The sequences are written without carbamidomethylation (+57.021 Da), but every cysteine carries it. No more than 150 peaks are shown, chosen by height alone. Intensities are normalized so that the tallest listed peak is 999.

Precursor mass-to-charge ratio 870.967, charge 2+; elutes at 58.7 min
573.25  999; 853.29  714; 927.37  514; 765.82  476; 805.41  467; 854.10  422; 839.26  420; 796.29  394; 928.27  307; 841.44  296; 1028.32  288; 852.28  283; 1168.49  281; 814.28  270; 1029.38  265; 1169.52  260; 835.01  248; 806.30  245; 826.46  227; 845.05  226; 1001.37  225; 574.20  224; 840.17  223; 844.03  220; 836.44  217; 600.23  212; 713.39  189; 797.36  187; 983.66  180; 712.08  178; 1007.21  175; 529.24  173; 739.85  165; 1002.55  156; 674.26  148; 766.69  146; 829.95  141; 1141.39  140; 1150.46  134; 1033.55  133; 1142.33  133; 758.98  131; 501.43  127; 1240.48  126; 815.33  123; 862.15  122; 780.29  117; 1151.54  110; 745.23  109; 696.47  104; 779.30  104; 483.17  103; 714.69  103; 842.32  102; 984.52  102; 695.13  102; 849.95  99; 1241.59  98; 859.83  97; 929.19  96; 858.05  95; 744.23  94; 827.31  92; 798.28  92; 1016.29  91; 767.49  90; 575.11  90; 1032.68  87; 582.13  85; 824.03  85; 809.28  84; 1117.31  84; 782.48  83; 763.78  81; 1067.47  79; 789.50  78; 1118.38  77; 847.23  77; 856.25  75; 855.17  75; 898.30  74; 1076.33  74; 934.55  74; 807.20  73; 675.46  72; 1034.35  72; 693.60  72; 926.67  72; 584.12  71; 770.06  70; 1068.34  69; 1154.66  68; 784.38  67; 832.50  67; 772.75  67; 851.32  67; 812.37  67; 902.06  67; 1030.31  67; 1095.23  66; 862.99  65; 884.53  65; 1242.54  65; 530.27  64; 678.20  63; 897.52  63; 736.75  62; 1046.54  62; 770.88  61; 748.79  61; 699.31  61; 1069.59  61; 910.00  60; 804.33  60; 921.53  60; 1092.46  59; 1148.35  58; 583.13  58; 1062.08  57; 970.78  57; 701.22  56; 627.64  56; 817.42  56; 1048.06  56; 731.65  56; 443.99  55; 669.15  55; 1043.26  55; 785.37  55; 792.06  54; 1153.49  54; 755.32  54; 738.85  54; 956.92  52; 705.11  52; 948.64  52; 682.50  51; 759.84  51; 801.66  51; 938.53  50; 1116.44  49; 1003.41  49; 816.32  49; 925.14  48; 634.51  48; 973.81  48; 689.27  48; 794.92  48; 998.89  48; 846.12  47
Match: EGGSAVVLTGPVTPPGFR
Probability correct: 0.90
Runners-up: none
Calculated mass: 1739.9206 Da
Matched intensity: 35%
Backbone bonds with an ion: 6 of 17
Observed mass: 1739.919 Da
Stretches of unproven order: E1-V6, G10-V12, P14-R18
What each peak is: 483.17: b6-H2O | 573.25: y5 | 574.20: y5 13C | 582.13: b7-H2O | 600.23: b7 | 674.26: y6 | 675.46: y6 13C | 713.39: b8 | 755.32: y7-H2O | 796.29: b9-H2O | 797.36: b9-H2O 13C | 814.28: b9 | 815.33: b9 13C | 853.29: b10-H2O | 854.10: b10-H2O 13C | 862.15: p-H2O++ | 927.37: y9 | 928.27: y9 13C | 1028.32: y10 | 1067.47: b12 | 1141.39: y11 | 1150.46: b13-H2O | 1151.54: b13-H2O 13C | 1168.49: b13 | 1169.52: b13 13C | 1240.48: y12 | 1241.59: y12 13C

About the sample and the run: The protease here was trypsin. The fragmentation method was CID. Expect fragment mass errors of up to 0.5 m/z.